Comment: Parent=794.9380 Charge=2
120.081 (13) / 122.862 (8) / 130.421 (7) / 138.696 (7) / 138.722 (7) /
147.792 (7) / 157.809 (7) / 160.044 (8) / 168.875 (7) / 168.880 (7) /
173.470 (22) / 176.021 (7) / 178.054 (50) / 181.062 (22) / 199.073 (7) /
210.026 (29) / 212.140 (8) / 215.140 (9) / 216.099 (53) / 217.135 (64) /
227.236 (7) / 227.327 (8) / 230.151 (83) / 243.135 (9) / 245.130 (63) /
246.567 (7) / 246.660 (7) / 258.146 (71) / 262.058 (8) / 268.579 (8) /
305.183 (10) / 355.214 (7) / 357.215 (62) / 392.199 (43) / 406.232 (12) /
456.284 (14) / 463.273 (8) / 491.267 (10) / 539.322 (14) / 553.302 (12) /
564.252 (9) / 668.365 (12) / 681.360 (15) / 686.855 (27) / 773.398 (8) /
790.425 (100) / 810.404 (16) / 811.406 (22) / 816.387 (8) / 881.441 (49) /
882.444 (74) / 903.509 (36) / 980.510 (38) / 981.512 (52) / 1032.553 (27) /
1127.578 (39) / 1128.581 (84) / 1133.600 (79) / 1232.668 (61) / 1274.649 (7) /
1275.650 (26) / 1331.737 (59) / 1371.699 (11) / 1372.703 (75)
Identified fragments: y6 at 790.425, y7 at 903.509, y8 at 1032.553, y9 at 1133.600, y10 at 1232.668, y11 at 1331.737, b2 at 258.146, b3 at 357.215, b4 at 456.284, y6-NH3 at 773.398, b5-H2O at 539.322, b6-H2O at 668.365, a2 at 230.151
Call: [Carbamidomethyl]-SIVVTEIPYQLNR
Confidence: likely, 65%
Measured neutral mass: 1587.861 Da

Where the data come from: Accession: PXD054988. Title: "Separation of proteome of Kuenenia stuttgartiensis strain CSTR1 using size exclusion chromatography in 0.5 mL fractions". Sample source (organism): Candidatus Kuenenia stuttgartensis. Experimental condition: run type: fraction series; strain: CSTR1; material: cell extract; extract: size exclusion fraction F4 (0.5 mL); fraction: F4. Proteolysis: trypsin. Setup: Orbitrap Fusion, HCD.